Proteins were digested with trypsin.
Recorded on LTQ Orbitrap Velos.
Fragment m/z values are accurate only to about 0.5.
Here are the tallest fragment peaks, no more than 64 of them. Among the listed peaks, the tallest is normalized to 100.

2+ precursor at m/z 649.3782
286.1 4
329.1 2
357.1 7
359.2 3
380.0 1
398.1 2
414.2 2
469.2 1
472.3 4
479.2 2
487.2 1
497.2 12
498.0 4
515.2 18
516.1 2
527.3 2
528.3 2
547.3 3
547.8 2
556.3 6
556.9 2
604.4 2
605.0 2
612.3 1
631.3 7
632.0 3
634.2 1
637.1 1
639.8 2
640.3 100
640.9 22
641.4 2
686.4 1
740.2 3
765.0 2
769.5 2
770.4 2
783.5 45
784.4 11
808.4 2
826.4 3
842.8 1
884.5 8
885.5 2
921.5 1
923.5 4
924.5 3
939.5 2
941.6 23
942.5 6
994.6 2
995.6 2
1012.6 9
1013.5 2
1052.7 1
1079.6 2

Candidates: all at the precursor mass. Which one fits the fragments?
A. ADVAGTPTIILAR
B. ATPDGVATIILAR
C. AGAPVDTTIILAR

Option A: ADVAGTPTIILAR.

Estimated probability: 0.99
Annotated peaks: b(3)+ 286.1, b(4)+ 357.1, y(3)+ 359.2, b(5)+ 414.2, y(4)+ 472.3, b(6)-H2O+ 497.2, b(6)-H2O+ isotope 498.0, b(6)+ 515.2, b(6)+ isotope 516.1, y(11)++ 556.3, p-H2O++ 640.3, y(7)+ 783.5, y(7)+ isotope 784.4, b(9)-H2O+ 808.4, b(9)+ 826.4, y(8)+ 884.5, y(8)+ isotope 885.5, y(9)-H2O+ 923.5, b(10)+ 939.5, y(9)+ 941.6, y(9)+ isotope 942.5, y(10)-H2O+ 994.6, y(10)-NH3+ 995.6, y(10)+ 1012.6, y(10)+ isotope 1013.5